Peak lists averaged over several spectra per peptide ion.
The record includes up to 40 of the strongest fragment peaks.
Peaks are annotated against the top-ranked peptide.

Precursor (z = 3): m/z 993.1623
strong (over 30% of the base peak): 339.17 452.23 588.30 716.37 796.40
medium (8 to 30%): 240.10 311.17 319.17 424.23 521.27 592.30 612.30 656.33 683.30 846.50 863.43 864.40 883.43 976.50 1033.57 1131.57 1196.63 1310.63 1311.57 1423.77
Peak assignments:
m/z 319.17: y3
m/z 588.30: y6
m/z 716.37: y7
m/z 863.43: y8
m/z 976.50: y9
m/z 1033.57: y10
m/z 1196.63: y11
m/z 1310.63: y12
m/z 1423.77: y13
m/z 240.10: b2
m/z 339.17: b3
m/z 452.23: b4
m/z 612.30: b5
m/z 683.30: b6
m/z 796.40: b7
m/z 1131.57: b20^2+
m/z 846.50: y8-NH3
m/z 311.17: a3
m/z 424.23: a4
m/z 883.43: b8 or y16^2+
m/z 864.40: y8 M+1
m/z 1311.57: y12 M+1
Rank 1: Q[-17.0265]QVLC[+57.0215]ALSESLQDVLNYGLFQPATSGR
Estimated confidence: almost certain, 99%
Close rivals: nothing close
Modifications: cyclisation to pyroglutamate on Q1 and carbamidomethylation on C5 | Calculated mass: 2976.4651 Da | Backbone bonds with an ion: 15 of 26 | Taxon: Rattus norvegicus

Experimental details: The sample was obtained from Rattus norvegicus. These are CID spectra. MS2 resolution: low (0.5 m/z tolerance).